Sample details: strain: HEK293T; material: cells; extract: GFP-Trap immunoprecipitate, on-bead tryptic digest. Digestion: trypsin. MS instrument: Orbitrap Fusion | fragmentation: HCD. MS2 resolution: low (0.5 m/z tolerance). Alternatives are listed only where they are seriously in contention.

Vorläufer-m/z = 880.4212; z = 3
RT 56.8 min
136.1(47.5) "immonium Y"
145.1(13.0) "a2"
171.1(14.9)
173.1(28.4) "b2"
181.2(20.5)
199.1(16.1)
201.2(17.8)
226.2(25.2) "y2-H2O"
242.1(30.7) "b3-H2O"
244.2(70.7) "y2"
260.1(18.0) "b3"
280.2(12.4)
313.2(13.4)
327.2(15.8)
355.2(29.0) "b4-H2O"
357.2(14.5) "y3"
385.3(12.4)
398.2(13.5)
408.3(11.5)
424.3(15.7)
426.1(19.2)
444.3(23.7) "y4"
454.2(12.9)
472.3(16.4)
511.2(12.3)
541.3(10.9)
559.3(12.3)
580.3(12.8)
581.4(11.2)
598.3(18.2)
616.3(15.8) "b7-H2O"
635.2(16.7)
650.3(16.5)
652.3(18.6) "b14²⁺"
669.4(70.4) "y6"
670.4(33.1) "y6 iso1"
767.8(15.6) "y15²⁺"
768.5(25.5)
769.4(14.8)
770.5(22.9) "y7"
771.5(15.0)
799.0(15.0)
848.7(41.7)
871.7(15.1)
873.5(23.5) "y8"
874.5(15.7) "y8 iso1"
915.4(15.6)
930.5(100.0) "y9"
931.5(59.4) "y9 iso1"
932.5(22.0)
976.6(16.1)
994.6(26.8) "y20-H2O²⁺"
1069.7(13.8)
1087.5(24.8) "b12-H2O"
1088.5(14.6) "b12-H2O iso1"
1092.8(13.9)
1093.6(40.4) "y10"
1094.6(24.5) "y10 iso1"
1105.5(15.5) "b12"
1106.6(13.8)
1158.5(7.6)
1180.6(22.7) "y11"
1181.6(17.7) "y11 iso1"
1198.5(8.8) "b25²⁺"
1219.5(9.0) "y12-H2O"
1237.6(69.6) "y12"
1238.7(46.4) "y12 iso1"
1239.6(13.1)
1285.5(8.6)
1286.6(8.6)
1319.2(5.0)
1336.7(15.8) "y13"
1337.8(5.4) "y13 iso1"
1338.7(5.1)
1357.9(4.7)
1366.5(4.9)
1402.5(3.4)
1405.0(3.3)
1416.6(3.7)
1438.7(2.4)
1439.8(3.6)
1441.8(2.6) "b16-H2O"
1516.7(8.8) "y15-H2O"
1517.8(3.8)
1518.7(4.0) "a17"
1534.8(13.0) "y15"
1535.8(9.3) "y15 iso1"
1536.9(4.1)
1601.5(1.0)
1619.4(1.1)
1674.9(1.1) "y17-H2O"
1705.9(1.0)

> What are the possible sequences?
TASISSSPSEGTPTVGSYGCTPQSLPK
Reliability: 99%

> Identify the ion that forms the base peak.
The ion y9 gives the peak at m/z 930.5; it corresponds to the last 9 residues (GCTPQSLPK), charge 1+.

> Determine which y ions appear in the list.
y2, y3, y4, y6, y7, y8, y9, y10, y11, y12, y13 and y15.

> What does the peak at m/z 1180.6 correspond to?
That peak, m/z 1180.6, is y11: the last 11 residues (SYGCTPQSLPK), charge 1+.

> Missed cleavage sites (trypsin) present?
None were missed.